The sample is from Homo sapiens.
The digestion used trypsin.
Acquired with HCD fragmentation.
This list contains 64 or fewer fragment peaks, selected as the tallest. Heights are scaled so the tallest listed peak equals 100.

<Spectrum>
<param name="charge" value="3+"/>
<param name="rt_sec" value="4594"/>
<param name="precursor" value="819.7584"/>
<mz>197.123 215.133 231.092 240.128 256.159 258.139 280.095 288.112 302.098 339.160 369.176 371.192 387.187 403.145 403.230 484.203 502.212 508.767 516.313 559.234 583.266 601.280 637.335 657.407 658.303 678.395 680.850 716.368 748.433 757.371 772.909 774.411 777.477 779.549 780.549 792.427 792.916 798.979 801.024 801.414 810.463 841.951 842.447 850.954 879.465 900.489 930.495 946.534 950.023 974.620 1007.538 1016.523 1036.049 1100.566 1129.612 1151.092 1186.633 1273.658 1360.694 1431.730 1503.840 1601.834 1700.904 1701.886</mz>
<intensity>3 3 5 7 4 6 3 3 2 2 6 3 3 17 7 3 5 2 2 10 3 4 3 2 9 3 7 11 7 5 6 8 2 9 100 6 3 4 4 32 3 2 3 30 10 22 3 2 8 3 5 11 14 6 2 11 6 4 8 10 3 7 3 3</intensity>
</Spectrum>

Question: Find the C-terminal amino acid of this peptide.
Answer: The residue is arginine (R).

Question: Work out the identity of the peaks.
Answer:
| m/z | ion |
|---|---|
| 678.395 | y6 |
| 792.427 | y7 +N |
| 879.465 | y8 +S |
| 1016.523 | y9 +H |
| 508.767 | y9 2+ |
| 1129.612 | y10 +L |
| 1186.633 | y11 +G |
| 1273.658 | y12 +S |
| 637.335 | y12 2+ |
| 1360.694 | y13 +S |
| 680.850 | y13 2+ |
| 1431.730 | y14 +A |
| 716.368 | y14 2+ |
| 772.909 | y15 2+ +I |
| 1601.834 | y16 +G |
| 801.414 | y16 2+ |
| 1700.904 | y17 +V |
| 850.954 | y17 2+ |
| 900.489 | y18 2+ +V |
| 950.023 | y19 2+ +V |
| 1007.538 | y20 2+ +D |
| 1036.049 | y21 2+ +G |
| 1100.566 | y22 2+ +E |
| 1151.092 | y23 2+ +T |
| 387.187 | b3 +(carb)-ITE |
| 559.234 | b5 +GD |
| 658.303 | b6 +V |
| 757.371 | b7 +V |
| 841.951 | y17-H2O 2+ |
| 842.447 | y17-NH3 2+ |
| 369.176 | b3-H2O |
| 302.098 | internal-EGD |
| 371.192 | internal-GDVV |
| 403.145 | internal-TEGD |

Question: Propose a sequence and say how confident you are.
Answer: (carb)-ITEGDVVVGIASSGLHSNGFSLVR
ID confidence: high